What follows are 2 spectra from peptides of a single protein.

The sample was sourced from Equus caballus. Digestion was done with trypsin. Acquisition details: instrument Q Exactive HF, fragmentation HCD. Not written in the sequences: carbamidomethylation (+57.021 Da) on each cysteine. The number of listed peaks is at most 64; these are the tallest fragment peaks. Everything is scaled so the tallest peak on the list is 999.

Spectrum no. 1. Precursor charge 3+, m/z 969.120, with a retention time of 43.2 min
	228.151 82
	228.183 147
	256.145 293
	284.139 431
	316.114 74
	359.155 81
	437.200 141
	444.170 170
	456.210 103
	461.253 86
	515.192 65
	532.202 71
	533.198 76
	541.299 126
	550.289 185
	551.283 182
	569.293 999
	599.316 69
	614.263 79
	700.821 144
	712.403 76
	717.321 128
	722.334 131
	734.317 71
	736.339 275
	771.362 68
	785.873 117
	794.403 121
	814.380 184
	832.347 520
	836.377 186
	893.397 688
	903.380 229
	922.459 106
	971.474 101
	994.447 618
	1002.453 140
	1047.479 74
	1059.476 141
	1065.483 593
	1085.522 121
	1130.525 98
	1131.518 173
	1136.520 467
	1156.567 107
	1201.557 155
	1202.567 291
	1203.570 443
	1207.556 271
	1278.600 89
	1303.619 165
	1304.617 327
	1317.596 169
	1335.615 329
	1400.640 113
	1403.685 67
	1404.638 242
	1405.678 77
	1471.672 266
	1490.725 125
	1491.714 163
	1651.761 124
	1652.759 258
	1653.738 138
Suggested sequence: VGDSPIPGAGAYAEDAVGAAAATGNGDIMMR - 0.99
Peaks accounted for:
	228.151 82 <unknown>
	228.183 147 <unknown>
	256.145 293 <unknown>
	284.139 431 <unknown>
	316.114 74 <int. AED>
	359.155 81 <b(4)+>
	437.200 141 <y(3)+>
	444.170 170 <unknown>
	456.210 103 <b(5)+>
	461.253 86 <unknown>
	515.192 65 <unknown>
	532.202 71 <unknown>
	533.198 76 <unknown>
	541.299 126 <a(6)+>
	550.289 185 <y(4)+>
	551.283 182 <b(6)-H2O+>
	569.293 999 <b(6)+>
	599.316 69 <unknown>
	614.263 79 <unknown>
	700.821 144 <unknown>
	712.403 76 <unknown>
	717.321 128 <unknown>
	722.334 131 <y(6)+>
	734.317 71 <unknown>
	736.339 275 <unknown>
	771.362 68 <unknown>
	785.873 117 <unknown>
	794.403 121 <b(9)+>
	814.380 184 <unknown>
	832.347 520 <unknown>
	836.377 186 <y(7)+>
	893.397 688 <y(8)+>
	903.380 229 <unknown>
	922.459 106 <b(11)+>
	971.474 101 <unknown>
	994.447 618 <y(9)+>
	1002.453 140 <unknown>
	1047.479 74 <y(10)-H2O+>
	1059.476 141 <unknown>
	1065.483 593 <y(10)+>
	1085.522 121 <b(12)+>
	1130.525 98 <unknown>
	1131.518 173 <unknown>
	1136.520 467 <y(11)+>
	1156.567 107 <b(13)+>
	1201.557 155 <unknown>
	1202.567 291 <unknown>
	1203.570 443 <unknown>
	1207.556 271 <y(12)+>
	1278.600 89 <y(13)+>
	1303.619 165 <unknown>
	1304.617 327 <unknown>
	1317.596 169 <unknown>
	1335.615 329 <y(14)+>
	1400.640 113 <b(15)+>
	1403.685 67 <unknown>
	1404.638 242 <unknown>
	1405.678 77 <unknown>
	1471.672 266 <b(16)+>
	1490.725 125 <unknown>
	1491.714 163 <unknown>
	1651.761 124 <unknown>
	1652.759 258 <unknown>
	1653.738 138 <unknown>

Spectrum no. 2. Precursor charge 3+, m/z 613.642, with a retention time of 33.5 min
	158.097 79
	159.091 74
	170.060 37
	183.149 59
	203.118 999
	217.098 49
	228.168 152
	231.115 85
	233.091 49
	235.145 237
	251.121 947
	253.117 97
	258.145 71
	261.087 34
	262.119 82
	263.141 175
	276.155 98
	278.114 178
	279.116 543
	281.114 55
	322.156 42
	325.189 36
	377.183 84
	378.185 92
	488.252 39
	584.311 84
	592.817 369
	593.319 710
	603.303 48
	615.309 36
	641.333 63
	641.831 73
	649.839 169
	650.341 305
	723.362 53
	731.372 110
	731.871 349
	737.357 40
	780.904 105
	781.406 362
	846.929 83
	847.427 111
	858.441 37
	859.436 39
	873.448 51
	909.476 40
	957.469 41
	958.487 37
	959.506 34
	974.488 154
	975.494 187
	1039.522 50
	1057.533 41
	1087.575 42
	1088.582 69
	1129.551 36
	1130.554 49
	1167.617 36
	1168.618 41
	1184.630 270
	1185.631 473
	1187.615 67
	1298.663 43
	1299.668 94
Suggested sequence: FMVYNPLTNRPTEEK - 0.99
Peaks accounted for:
	158.097 79 <unknown>
	159.091 74 <unknown>
	170.060 37 <unknown>
	183.149 59 <unknown>
	203.118 999 <unknown>
	217.098 49 <unknown>
	228.168 152 <unknown>
	231.115 85 <unknown>
	233.091 49 <unknown>
	235.145 237 <unknown>
	251.121 947 <a(2)+>
	253.117 97 <unknown>
	258.145 71 <y(2)-H2O+>
	261.087 34 <unknown>
	262.119 82 <unknown>
	263.141 175 <unknown>
	276.155 98 <y(2)+>
	278.114 178 <unknown>
	279.116 543 <b(2)+>
	281.114 55 <unknown>
	322.156 42 <unknown>
	325.189 36 <int. NPL>
	377.183 84 <int. VYN>
	378.185 92 <b(3)+>
	488.252 39 <int. YNPL>
	584.311 84 <unknown>
	592.817 369 <y(10)++>
	593.319 710 <unknown>
	603.303 48 <y(5)+>
	615.309 36 <unknown>
	641.333 63 <unknown>
	641.831 73 <unknown>
	649.839 169 <y(11)++>
	650.341 305 <unknown>
	723.362 53 <unknown>
	731.372 110 <y(12)++>
	731.871 349 <unknown>
	737.357 40 <unknown>
	780.904 105 <y(13)++>
	781.406 362 <unknown>
	846.929 83 <unknown>
	847.427 111 <unknown>
	858.441 37 <unknown>
	859.436 39 <unknown>
	873.448 51 <y(7)+>
	909.476 40 <unknown>
	957.469 41 <y(8)-NH3+>
	958.487 37 <unknown>
	959.506 34 <unknown>
	974.488 154 <y(8)+>
	975.494 187 <y(8)+ iso1>
	1039.522 50 <unknown>
	1057.533 41 <unknown>
	1087.575 42 <y(9)+>
	1088.582 69 <unknown>
	1129.551 36 <unknown>
	1130.554 49 <unknown>
	1167.617 36 <unknown>
	1168.618 41 <unknown>
	1184.630 270 <y(10)+>
	1185.631 473 <unknown>
	1187.615 67 <unknown>
	1298.663 43 <y(11)+>
	1299.668 94 <unknown>

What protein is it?
N(4)-(Beta-N-acetylglucosaminyl)-L-asparaginase (AGA, A0A5F5PLI4).

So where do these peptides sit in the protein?
VGDSPIPGAGAYAEDAVGAAAATGNGDIMMR (235-265), FMVYNPLTNRPTEEK (328-342).

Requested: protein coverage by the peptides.
46 of 346 amino acid residues (13%).